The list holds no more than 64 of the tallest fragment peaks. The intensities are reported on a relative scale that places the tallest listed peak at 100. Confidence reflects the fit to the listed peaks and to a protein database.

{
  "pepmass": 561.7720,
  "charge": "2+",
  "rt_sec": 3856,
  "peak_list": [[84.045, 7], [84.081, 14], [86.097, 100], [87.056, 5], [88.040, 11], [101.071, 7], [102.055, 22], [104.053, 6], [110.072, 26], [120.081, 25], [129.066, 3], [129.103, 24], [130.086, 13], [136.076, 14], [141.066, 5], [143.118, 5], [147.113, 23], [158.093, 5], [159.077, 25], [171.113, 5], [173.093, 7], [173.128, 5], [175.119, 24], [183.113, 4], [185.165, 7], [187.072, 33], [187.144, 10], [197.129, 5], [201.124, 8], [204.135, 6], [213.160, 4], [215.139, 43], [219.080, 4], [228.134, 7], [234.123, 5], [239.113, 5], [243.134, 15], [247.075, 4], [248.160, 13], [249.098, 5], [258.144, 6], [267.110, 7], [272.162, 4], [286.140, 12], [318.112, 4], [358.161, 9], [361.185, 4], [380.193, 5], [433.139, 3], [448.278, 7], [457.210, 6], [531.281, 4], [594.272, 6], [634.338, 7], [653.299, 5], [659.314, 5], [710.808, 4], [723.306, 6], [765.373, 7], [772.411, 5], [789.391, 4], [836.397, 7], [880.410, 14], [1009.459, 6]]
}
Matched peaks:
y1: 147.113
y2: 248.160
y4: 448.278
y6: 634.338
y7: 765.373
y8: 880.410
y9: 1009.459
b2: 243.134
b3: 358.161
y1-18: 129.103
y1-17: 130.086
a2: 215.139
int DMA: 318.112
int DMAD: 433.139
immonium E-18: 84.045
immonium K-17: 84.081
immonium L/I: 86.097
immonium D: 88.040
immonium E: 102.055
immonium M: 104.053
Call: LEDMADSITK (0.99)
Modified residues: none
Molecular formula: C46H79N11O19S
Mass error: +1.8 ppm
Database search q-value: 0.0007
From protein: GOLD domain-containing protein (tmed-10, Q20546)
Measured neutral mass: 1121.529 Da

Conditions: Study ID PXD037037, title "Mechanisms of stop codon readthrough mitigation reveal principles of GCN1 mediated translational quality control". The study's record names Caenorhabditis elegans and Homo sapiens. Protease for the digest: trypsin. Instrument used: Q Exactive HF. Fragmentation used: HCD.